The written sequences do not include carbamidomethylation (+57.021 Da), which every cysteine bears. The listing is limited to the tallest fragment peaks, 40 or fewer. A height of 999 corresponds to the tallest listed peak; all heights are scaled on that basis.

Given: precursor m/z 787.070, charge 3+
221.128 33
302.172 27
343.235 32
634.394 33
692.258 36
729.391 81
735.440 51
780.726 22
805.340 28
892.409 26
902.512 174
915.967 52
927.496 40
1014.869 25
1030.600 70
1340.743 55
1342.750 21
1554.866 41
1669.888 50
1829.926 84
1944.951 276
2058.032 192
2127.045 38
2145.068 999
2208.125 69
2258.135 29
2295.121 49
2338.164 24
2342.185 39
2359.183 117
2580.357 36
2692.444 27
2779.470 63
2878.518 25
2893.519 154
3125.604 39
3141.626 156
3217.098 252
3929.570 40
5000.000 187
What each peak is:
| m/z | ion |
|---|---|
| 1030.600 | y8 |
| 1340.743 | y10 +YF |
| 1554.866 | y12 +TI |
| 1669.888 | y13 +D |
| 1829.926 | y14 +C |
| 1944.951 | y15 +D |
| 2058.032 | y16 +L |
| 2145.068 | y17 +S |
| 2258.135 | y18 +I |
| 302.172 | b3 +TIS |
| 805.340 | b7 |
| 2127.045 | y17-18 |
Best hit: TISLDCDTIYFQPILEKFR
Match confidence: firm
Molecular formula: C108H167N25O32S | Monoisotopic mass: 2358.1930 Da | Share of listed intensity explained: 50% | Cleavages seen: 9 of 18 | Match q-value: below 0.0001 | Precursor neutral mass: 2358.188 Da

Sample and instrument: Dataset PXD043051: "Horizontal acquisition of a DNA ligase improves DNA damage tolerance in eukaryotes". The material is from Adineta vaga. Sample details: material: whole animal soluble protein extract. The protease here was trypsin. Data acquired on timsTOF Pro.